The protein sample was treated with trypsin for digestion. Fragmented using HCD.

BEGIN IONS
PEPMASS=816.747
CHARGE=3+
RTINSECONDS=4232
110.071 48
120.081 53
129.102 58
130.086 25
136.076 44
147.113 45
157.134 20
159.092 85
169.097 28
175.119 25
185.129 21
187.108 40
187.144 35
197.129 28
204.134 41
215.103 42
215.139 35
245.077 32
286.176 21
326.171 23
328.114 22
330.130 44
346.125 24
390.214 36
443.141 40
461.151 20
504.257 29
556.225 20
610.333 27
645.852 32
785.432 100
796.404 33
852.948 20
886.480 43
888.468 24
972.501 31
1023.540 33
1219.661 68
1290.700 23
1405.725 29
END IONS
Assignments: [(110.071, "immonium H"), (129.102, "y1-H2O"), (130.086, "y1-NH3"), (147.113, "y1"), (157.134, "int LA-CO"), (159.092, "immonium W"), (169.097, "int AP"), (185.129, "int LA"), (187.108, "a2"), (187.144, "int TL-CO"), (197.129, "int PV"), (204.134, "y2"), (215.103, "b2"), (215.139, "int TL"), (245.077, "int DE"), (286.176, "int TLA"), (328.114, "int DET-H2O"), (330.130, "b3"), (346.125, "int DET"), (390.214, "y3"), (461.151, "int DDET"), (504.257, "y4"), (610.333, "y11^2"), (645.852, "y12^2"), (785.432, "y7"), (796.404, "y14^2"), (852.948, "y15^2"), (886.480, "y8"), (888.468, "y16^2"), (1023.540, "y9"), (1219.661, "y11"), (1290.700, "y12"), (1405.725, "y13")]
Best match: VDDETLALWDAPVHTPALNWGK
Match confidence: 99%
Matched intensity: 84%; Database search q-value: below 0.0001; Residues whose order the peaks leave open: V1-D2, E4-L6, P12-V13, P16-L18